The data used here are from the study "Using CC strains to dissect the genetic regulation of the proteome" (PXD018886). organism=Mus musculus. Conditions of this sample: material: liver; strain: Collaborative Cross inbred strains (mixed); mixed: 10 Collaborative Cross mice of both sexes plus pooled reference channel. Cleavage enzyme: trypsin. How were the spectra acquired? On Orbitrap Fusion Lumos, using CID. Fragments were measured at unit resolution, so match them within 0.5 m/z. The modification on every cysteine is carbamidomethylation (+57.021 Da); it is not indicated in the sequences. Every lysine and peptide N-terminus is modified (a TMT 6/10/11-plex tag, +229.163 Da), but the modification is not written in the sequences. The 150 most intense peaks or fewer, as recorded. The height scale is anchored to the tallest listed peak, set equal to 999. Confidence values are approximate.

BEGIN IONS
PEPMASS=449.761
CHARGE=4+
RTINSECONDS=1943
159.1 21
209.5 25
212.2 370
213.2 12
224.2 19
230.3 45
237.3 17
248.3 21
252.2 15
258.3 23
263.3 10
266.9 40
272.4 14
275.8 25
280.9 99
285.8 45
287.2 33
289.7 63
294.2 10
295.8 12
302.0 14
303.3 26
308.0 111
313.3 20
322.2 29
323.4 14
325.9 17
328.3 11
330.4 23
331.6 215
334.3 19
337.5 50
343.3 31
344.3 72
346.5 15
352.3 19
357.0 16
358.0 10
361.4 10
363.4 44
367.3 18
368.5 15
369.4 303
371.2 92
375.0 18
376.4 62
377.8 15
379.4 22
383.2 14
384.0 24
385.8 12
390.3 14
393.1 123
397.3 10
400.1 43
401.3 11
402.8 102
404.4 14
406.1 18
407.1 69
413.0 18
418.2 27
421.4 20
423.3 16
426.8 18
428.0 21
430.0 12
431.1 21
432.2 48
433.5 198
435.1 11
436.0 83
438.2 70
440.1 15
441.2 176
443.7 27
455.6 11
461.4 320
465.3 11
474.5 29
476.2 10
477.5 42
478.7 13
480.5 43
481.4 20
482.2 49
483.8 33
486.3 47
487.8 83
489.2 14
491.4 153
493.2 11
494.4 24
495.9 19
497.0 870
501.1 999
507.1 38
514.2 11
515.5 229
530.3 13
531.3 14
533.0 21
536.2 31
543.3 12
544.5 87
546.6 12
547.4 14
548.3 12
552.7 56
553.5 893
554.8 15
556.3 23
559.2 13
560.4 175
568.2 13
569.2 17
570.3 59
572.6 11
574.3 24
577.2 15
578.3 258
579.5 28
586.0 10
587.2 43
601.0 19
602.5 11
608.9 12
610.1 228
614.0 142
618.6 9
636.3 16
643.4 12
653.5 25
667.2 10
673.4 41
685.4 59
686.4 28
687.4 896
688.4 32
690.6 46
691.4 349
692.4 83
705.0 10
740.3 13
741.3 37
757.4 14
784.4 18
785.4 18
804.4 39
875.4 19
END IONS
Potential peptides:
- NFSIIAHVDHGK, 0.99
Elemental formula: C76[13C]8H132N20[15N]2O21
Cleavages seen: 11 of 11
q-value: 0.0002
Measured neutral mass: 1795.015 Da
Fragment matches: 308.0 is y6^3; 344.3 is b1; 369.4 is y8^3; 376.4 is y1; 393.1 is y5^2; 402.8 is b5^2; 433.5 is y2; 436.0 is y10^3; 461.4 is y6^2; 487.8 is y7-H2O^2; 491.4 is b2; 497.0 is y7^2; 544.5 is y8-H2O^2; 553.5 is y8^2; 560.4 is b3-H2O; 570.3 is y3; 578.3 is b3; 579.5 is b3 iso1; 610.1 is y9^2; 614.0 is b9^2; 685.4 is y4; 686.4 is y4 iso1; 691.4 is b4; 692.4 is b4 iso1; 804.4 is b5